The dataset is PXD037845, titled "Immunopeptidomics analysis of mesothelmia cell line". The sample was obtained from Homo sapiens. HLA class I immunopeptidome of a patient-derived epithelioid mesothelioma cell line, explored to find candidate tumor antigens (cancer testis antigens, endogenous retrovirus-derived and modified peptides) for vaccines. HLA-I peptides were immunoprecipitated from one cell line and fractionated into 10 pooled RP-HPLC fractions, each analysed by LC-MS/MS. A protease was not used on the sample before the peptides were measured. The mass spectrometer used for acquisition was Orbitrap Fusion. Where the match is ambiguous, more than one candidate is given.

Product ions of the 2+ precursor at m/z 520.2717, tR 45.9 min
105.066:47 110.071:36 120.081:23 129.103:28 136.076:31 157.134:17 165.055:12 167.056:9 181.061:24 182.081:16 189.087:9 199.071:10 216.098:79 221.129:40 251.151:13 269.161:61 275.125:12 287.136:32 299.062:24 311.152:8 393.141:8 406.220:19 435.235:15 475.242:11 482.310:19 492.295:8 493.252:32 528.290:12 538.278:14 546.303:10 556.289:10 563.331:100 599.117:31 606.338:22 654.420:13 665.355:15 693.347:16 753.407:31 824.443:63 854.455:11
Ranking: {"SQAFISHHL": "almost certain"}
Mods: none
Chemical formula: C47H70N14O13
Precursor mass error: +4.0 ppm
Explained intensity: 45%
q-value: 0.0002
Protein match: Transcription initiation factor TFIID subunit 2 (TAF2, Q6P1X5)
Position in protein: 1054-1062
Protein's organism: Homo sapiens
Stretches of unproven order: S1-Q2, H8-L9
Peak labels: b2 = 216.10; y7 = 824.44; y2 = 269.16; H immonium = 110.07; b3 = 287.14; y4 = 493.25; y6 = 753.41; F immonium = 120.08; y5 = 606.34; y3 = 406.22; y2-H2O = 251.15; internal HH = 275.13; y4-H2O = 475.24; b2-NH3 = 199.07